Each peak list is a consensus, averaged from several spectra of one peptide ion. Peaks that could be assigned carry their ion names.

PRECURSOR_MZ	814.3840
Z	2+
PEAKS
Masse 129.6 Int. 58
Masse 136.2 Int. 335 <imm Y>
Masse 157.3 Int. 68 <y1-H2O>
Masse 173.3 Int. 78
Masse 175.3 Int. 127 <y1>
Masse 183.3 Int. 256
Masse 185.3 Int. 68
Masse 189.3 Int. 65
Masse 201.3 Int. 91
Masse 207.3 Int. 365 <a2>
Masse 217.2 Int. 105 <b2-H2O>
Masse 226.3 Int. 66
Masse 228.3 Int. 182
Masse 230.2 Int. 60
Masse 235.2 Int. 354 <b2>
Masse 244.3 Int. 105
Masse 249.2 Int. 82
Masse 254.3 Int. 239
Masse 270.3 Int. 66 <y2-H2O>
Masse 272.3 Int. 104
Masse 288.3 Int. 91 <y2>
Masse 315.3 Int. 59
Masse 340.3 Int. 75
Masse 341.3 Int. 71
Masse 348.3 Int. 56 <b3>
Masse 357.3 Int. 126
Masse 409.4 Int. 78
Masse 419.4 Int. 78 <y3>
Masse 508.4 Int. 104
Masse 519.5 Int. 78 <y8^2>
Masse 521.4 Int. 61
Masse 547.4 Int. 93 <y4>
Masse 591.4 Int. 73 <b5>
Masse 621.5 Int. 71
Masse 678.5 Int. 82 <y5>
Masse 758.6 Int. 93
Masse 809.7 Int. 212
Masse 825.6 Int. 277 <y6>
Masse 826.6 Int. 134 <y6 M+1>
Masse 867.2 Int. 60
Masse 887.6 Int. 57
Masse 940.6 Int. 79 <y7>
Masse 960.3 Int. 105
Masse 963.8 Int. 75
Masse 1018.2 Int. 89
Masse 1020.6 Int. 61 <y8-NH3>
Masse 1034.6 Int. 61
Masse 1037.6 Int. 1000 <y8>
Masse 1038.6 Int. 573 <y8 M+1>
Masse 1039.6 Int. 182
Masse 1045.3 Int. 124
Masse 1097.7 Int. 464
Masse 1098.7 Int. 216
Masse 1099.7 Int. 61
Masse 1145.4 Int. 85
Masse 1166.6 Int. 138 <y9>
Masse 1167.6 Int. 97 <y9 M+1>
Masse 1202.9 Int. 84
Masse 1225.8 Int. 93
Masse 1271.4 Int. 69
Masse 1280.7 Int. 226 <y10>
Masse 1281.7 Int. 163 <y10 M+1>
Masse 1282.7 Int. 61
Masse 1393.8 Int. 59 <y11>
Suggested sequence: AYLNEPDFMQMLR [0.99]
PTMs: none; Explained intensity: 53%; Order not fixed by the main ion series: A1-Y2

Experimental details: Source species: Zea mays. Note that fragmentation was by HCD. Fragment m/z values are accurate only to about 0.5.